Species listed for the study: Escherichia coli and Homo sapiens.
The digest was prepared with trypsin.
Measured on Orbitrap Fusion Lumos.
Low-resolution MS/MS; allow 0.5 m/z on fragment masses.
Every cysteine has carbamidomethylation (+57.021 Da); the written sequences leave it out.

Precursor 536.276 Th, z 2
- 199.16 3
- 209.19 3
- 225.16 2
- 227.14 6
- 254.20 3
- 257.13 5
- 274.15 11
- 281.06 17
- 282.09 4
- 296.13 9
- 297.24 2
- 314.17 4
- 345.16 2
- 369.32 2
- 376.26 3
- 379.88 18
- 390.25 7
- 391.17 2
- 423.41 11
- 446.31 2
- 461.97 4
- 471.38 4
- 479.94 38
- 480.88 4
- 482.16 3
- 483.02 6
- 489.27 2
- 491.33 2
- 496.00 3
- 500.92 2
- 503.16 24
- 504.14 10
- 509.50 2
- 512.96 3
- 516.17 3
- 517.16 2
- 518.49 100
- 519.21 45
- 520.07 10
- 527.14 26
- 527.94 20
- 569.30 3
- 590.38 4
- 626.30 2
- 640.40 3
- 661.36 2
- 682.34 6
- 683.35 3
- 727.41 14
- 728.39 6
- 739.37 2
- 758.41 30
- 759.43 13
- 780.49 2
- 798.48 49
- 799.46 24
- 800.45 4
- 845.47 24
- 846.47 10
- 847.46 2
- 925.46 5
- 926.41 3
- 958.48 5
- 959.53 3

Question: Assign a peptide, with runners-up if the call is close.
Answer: ICASHIGWK (near certain)

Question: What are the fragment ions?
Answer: y7 = 798.48, y8^2 = 479.94, prec-18^2 = 527.14, y7 isotope = 799.46, y6 = 727.41, b2 = 274.15, y3 = 390.25, y6 isotope = 728.39, b6 = 682.34, y8 = 958.48, b8 = 925.46, y5 = 640.40, b8 isotope = 926.41, b5 = 569.30, y8 isotope = 959.53, b6 isotope = 683.35, b3 = 345.16, b7 = 739.37, y7-18 = 780.49, y3 isotope = 391.17

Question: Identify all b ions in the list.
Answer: b2, b3, b5, b6, b7 and b8.